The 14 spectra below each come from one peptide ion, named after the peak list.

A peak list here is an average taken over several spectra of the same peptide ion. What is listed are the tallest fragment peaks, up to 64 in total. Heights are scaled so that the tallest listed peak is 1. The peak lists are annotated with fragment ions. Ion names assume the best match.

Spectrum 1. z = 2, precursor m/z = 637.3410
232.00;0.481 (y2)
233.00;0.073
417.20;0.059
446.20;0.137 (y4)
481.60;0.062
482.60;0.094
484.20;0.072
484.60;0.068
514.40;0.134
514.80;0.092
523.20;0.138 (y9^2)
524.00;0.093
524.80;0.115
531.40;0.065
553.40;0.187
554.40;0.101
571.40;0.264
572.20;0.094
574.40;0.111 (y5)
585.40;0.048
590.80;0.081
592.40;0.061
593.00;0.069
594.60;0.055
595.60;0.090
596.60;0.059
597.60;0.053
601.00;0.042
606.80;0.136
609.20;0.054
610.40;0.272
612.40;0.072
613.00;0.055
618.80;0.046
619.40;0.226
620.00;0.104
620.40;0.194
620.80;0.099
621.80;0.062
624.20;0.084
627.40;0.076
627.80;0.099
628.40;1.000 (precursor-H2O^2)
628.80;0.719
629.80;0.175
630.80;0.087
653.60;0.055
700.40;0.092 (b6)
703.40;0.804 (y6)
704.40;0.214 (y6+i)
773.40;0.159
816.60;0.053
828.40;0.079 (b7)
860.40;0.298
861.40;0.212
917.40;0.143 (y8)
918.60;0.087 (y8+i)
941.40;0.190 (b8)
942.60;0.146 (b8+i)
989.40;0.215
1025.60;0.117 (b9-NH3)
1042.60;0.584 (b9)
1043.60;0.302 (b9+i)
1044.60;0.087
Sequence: DLQTLEQLTGR (prob. 99%)
Backbone bonds with an ion: 7 of 10
Residues the ladder does not order: D1-L2, T4-L5, G10-R11

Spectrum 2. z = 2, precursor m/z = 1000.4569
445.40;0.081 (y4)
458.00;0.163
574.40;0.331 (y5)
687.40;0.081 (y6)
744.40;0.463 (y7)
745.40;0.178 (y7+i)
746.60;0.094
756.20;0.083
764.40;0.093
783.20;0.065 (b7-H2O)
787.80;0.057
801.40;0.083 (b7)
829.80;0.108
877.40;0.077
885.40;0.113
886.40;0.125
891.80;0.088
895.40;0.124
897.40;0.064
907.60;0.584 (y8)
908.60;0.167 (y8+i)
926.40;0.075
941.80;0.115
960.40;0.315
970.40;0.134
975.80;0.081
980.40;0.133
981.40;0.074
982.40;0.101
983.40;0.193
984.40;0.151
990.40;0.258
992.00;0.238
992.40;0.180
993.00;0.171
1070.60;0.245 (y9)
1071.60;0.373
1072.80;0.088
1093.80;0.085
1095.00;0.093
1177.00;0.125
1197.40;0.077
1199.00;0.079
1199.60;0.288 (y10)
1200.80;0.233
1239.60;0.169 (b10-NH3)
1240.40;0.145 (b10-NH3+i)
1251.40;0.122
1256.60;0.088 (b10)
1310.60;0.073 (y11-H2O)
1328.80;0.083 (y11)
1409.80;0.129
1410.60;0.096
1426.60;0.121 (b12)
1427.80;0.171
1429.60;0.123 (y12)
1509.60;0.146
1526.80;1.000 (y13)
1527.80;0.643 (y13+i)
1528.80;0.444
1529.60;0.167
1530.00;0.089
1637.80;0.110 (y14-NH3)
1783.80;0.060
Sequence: AC[Carbamidomethyl]NQPTEEYYGIENLAK (prob. 99%)
Backbone bonds with an ion: 10 of 16
Residues the ladder does not order: A1-Q4, N14-K17

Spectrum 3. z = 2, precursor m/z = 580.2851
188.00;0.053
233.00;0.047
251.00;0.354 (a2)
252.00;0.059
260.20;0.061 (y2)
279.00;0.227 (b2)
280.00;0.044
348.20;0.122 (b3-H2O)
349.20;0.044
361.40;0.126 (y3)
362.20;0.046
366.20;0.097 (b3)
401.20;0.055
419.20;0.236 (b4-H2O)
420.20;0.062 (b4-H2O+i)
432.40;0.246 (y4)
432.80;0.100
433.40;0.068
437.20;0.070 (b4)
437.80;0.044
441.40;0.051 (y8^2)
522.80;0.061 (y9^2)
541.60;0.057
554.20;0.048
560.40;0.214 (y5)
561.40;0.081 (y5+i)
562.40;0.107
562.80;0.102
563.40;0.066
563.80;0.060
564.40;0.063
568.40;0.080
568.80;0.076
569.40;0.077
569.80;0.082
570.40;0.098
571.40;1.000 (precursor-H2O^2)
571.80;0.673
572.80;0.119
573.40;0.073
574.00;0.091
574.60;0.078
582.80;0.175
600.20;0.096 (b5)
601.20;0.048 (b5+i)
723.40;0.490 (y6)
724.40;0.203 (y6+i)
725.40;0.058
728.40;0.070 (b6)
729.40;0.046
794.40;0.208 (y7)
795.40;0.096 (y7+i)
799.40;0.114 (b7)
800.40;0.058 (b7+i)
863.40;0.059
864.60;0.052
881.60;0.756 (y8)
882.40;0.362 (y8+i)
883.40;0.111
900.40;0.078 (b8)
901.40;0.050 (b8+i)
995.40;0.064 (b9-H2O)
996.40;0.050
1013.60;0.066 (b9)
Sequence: DYSAYQATIK (prob. 99%)
Backbone bonds with an ion: 9 of 9
Residues the ladder does not order: none

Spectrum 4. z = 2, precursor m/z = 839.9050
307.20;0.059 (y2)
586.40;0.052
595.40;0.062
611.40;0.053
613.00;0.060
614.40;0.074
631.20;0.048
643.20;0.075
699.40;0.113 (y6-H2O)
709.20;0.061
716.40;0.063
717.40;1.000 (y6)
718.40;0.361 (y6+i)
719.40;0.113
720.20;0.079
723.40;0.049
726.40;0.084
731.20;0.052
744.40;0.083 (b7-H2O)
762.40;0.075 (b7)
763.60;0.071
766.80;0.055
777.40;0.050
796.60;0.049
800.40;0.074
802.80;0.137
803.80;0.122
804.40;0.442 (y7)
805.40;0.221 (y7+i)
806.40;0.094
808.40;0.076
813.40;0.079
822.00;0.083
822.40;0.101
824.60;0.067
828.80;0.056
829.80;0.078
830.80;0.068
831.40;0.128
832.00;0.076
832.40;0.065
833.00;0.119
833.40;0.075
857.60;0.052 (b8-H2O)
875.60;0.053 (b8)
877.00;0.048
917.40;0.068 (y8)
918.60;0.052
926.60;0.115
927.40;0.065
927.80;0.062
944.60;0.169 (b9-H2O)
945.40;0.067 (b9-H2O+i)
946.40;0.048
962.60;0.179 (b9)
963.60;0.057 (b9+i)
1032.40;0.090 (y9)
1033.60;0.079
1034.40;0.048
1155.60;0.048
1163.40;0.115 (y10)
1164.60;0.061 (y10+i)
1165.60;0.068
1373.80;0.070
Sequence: ISTTLMDISPPSEC[Carbamidomethyl]K (prob. 90%)
Backbone bonds with an ion: 6 of 14
From protein: Guanidinoacetate N-methyltransferase (gamt, Q71N41)
Residues the ladder does not order: I1-L5, P10-E13, C14-K15

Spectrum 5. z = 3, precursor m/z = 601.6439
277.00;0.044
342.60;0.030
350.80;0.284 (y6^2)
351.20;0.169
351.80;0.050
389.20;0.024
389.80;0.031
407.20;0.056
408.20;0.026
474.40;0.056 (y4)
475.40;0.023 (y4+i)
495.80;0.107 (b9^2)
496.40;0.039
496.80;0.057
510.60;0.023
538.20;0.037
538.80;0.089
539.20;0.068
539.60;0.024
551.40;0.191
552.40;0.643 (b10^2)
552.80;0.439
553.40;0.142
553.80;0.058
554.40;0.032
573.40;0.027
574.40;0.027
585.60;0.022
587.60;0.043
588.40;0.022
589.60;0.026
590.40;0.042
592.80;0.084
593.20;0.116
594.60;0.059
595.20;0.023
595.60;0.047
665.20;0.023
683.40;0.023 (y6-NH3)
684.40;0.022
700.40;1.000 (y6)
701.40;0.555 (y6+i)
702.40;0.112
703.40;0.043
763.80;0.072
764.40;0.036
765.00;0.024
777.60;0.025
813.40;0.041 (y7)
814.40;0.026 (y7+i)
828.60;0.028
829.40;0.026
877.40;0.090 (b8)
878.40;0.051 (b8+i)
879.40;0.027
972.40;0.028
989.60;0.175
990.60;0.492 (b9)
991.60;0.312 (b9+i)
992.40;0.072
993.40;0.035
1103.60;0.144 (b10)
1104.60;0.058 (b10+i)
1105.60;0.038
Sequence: IYGADDIELLPEAQQK (prob. 90%)
Backbone bonds with an ion: 4 of 15
Residues the ladder does not order: I1-E8, P11-E12, A13-K16

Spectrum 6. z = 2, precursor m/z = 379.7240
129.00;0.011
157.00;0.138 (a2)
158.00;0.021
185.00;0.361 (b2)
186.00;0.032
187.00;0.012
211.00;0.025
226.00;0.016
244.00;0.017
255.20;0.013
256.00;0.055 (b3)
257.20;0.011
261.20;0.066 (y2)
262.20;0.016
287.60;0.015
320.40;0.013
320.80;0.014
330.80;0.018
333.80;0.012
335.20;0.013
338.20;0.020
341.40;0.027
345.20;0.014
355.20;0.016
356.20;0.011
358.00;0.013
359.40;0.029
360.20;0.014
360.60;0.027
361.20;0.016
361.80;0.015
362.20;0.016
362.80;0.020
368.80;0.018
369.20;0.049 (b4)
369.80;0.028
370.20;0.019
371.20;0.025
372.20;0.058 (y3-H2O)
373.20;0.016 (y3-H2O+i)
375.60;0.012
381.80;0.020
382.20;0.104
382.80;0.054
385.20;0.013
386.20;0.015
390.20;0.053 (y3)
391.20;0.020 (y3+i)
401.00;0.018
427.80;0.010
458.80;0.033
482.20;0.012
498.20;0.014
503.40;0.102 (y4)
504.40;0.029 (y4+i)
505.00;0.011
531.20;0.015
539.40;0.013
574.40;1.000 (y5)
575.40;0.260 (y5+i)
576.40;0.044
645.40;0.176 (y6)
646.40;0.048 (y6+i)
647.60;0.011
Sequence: IAALENK (prob. 98%)
Backbone bonds with an ion: 5 of 6
Residues the ladder does not order: N6-K7

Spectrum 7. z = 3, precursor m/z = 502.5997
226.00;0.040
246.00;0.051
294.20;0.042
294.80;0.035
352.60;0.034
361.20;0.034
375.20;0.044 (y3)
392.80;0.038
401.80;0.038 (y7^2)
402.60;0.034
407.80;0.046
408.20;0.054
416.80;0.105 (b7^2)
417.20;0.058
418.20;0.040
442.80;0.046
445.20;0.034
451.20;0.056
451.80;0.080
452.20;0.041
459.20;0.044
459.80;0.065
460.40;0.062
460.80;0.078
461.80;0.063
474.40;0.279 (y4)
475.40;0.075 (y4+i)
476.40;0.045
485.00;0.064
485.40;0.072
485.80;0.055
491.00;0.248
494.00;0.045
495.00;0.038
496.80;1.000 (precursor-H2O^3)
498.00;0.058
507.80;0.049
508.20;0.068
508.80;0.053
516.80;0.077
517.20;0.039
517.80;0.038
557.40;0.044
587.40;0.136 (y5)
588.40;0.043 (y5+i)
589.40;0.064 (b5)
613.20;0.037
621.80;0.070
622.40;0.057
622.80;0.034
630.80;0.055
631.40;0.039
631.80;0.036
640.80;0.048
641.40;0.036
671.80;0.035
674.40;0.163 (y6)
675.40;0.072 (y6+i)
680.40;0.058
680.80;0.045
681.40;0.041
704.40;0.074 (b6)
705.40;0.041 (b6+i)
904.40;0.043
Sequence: KPYAEDQSLVEVK (prob. 99%)
Backbone bonds with an ion: 6 of 12
Residues the ladder does not order: K1-E5, E11-K13

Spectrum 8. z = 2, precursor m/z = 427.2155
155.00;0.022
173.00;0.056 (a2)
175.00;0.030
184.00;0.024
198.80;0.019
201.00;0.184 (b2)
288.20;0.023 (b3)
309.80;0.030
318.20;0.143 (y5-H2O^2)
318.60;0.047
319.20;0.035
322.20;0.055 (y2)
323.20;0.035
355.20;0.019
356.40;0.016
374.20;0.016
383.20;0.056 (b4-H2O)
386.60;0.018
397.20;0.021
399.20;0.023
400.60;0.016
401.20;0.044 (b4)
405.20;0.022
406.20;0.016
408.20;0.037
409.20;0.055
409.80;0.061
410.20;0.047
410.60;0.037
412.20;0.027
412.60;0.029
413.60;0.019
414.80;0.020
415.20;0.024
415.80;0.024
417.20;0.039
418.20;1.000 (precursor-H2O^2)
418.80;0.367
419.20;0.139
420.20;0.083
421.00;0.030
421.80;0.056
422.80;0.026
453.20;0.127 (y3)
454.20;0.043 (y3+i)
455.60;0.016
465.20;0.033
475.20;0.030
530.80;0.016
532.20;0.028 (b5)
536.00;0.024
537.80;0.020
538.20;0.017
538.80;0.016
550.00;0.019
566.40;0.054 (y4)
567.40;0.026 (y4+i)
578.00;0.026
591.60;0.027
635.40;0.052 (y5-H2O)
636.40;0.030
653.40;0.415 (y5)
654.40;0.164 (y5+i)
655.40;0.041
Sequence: AESLMFR (prob. 95%)
Backbone bonds with an ion: 4 of 6
From protein: S-methyl-5'-thioadenosine phosphorylase (mtap, Q7ZV22)
Residues the ladder does not order: A1-E2, F6-R7

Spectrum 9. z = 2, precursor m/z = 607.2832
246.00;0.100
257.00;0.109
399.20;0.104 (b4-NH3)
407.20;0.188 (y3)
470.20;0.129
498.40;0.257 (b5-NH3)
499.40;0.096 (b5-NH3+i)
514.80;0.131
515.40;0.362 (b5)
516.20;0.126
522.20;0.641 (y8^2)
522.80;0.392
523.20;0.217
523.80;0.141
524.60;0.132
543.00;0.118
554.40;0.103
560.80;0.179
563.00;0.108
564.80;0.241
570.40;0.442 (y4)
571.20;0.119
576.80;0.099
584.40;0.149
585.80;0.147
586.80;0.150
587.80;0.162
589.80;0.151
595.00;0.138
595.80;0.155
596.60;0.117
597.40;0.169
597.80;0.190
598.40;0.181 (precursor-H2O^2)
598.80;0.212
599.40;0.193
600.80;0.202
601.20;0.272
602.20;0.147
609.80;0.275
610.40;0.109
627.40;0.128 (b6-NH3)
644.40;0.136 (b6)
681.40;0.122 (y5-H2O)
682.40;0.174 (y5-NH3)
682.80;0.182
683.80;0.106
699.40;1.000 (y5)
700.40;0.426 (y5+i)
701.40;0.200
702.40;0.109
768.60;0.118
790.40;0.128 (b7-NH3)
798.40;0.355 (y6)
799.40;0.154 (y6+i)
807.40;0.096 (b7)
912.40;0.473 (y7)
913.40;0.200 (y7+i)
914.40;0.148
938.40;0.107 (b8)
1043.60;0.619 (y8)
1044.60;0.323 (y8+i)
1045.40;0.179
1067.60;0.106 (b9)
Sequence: AVMNVEYMEK (prob. 99%)
Backbone bonds with an ion: 8 of 9
Residues the ladder does not order: A1-V2

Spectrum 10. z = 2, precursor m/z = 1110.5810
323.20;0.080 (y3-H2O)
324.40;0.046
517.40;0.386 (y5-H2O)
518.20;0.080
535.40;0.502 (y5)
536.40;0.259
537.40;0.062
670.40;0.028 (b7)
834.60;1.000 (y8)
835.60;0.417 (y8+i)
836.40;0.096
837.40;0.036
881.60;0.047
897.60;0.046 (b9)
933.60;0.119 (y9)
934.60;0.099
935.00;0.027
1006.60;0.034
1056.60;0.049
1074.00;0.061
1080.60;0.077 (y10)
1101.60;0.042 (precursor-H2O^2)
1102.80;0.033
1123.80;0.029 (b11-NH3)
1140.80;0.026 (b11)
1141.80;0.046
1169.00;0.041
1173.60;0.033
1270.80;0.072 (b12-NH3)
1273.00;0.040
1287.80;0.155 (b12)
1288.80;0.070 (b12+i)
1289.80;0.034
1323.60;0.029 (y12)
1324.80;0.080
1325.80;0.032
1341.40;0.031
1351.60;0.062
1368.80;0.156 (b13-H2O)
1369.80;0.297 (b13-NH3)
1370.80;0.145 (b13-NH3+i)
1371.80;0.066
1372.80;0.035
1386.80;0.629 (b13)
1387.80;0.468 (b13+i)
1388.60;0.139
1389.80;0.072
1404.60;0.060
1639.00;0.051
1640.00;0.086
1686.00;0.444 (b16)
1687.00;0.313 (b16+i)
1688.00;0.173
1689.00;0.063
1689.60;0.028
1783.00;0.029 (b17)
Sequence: GLVDVVSNIDQFVPSDPPPPK (prob. 90%)
Backbone bonds with an ion: 7 of 20
Residues the ladder does not order: G1-S7, N8-I9, D10-Q11, P14-D16, P18-K21

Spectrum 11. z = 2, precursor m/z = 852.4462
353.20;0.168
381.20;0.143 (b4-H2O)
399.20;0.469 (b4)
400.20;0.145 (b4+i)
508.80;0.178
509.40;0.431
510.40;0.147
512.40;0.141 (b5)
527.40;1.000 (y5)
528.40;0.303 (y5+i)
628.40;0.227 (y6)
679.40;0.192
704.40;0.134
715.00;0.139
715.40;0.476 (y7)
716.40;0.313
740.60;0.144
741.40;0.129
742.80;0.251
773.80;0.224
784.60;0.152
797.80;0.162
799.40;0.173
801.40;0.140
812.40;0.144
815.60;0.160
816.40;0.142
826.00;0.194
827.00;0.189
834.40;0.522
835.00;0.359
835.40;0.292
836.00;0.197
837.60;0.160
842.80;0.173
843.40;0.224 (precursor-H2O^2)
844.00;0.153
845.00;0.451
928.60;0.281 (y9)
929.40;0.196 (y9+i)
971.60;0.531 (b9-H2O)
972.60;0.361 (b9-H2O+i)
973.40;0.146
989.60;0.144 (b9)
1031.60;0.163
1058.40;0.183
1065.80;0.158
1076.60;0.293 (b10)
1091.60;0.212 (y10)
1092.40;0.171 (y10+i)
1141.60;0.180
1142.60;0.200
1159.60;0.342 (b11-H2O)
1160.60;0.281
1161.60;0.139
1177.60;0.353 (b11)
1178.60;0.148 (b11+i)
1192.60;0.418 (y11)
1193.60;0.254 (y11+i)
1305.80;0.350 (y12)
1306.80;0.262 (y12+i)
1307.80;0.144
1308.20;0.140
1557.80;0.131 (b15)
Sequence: ELGVITYNVSTPPGEK (prob. 99%)
Backbone bonds with an ion: 8 of 15
Residues the ladder does not order: E1-V4, N8-V9, P12-E15

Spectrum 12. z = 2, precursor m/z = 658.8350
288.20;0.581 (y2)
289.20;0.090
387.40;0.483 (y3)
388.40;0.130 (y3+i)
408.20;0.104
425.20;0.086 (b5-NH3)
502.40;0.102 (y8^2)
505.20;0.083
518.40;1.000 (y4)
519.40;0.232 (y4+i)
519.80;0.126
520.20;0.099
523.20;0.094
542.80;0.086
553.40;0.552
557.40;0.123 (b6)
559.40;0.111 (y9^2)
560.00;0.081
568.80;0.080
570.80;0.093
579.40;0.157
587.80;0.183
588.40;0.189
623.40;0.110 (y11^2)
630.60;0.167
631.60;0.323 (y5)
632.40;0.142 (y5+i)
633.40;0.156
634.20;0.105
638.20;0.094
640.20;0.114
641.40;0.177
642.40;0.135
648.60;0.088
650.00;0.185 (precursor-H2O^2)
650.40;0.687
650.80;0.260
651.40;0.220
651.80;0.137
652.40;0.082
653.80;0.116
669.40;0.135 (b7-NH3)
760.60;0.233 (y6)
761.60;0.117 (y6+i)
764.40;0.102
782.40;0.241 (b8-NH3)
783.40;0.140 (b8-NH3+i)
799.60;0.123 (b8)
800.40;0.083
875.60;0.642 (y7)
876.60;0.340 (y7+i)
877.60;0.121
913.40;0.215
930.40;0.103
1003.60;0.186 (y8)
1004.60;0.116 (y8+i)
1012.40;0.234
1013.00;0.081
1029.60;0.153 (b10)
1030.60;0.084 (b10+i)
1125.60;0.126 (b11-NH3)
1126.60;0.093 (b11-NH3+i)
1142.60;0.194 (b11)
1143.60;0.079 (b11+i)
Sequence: AAGNQDEIMVIR (prob. 99%)
Backbone bonds with an ion: 10 of 11
Residues the ladder does not order: A2-G3

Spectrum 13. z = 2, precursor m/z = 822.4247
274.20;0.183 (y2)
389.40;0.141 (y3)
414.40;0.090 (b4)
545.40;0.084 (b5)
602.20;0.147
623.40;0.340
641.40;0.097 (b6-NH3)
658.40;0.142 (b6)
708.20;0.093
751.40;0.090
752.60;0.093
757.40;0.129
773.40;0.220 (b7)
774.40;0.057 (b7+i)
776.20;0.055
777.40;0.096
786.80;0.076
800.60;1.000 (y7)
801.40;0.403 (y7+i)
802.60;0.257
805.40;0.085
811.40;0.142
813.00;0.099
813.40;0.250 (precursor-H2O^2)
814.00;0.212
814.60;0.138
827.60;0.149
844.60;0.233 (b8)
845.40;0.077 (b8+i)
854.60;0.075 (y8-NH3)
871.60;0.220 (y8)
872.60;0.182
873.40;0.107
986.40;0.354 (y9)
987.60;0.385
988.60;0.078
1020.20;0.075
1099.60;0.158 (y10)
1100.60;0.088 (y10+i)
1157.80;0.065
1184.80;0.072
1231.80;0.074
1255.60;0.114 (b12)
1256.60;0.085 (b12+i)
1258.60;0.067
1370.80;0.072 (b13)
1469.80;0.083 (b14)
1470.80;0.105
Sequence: NVVTMIDAPSQVDVR (prob. 99%)
Backbone bonds with an ion: 8 of 14
Residues the ladder does not order: N1-T4, P9-V12

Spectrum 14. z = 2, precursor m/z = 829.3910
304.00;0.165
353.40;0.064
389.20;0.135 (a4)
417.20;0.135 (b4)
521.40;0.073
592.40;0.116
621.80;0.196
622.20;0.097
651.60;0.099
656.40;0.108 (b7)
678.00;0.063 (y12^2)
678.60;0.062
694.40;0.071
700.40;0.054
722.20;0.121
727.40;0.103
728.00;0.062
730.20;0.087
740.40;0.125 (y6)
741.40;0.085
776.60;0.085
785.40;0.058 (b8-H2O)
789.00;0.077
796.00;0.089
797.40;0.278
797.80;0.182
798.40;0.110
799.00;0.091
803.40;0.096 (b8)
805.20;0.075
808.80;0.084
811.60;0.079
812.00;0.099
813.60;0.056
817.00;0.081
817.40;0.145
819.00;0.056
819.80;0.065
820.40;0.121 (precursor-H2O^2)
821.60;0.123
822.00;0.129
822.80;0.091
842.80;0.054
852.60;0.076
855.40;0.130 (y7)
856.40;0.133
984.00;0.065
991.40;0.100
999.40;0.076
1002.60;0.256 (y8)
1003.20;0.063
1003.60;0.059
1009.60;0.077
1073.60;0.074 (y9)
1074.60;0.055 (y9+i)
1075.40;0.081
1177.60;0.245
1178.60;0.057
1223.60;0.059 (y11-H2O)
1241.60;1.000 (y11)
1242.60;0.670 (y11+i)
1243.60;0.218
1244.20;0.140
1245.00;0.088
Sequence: M[Oxidation]VGLPAAFDM[Oxidation]M[Oxidation]LTGR (prob. 90%)
Backbone bonds with an ion: 6 of 14
Residues the ladder does not order: M1-G3, P5-A6, M10-R15

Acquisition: Species sampled: Danio rerio. Note that fragmentation was by CID. Fragment tolerance: 0.5 m/z.